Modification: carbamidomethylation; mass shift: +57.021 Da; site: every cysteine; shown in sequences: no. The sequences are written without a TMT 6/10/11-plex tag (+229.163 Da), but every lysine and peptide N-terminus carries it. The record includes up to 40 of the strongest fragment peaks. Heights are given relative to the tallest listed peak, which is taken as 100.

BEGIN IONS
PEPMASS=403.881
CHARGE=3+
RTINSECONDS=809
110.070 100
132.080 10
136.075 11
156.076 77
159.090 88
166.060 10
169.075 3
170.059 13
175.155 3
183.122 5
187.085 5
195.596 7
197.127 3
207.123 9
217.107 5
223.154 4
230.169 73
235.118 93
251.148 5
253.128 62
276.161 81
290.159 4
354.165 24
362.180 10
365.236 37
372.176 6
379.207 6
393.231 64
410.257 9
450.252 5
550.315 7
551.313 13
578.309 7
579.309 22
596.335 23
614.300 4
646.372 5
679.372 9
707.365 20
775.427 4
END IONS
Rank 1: YWQIHPH
Conf.: 99%
Molecular formula: C56[13C]4H81N14[15N]O12
Matched intensity: 74%
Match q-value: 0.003
Ions assigned: 110.07 [H immonium] | 136.08 [Y immonium] | 156.08 [y1] | 159.09 [W immonium] | 195.60 [y3^2] | 223.15 [int(IH-CO)] | 230.17 [tag ion] | 235.12 [y2-H2O] | 251.15 [int(IH)] | 253.13 [y2] | 365.24 [a1] | 372.18 [y3-H2O] | 379.21 [int(QIH)] | 393.23 [b1] | 551.31 [a2] | 579.31 [b2] | 614.30 [y5-NH3] | 679.37 [a3] | 707.37 [b3]

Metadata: Digestion: trypsin. MS2 fragmentation method: HCD.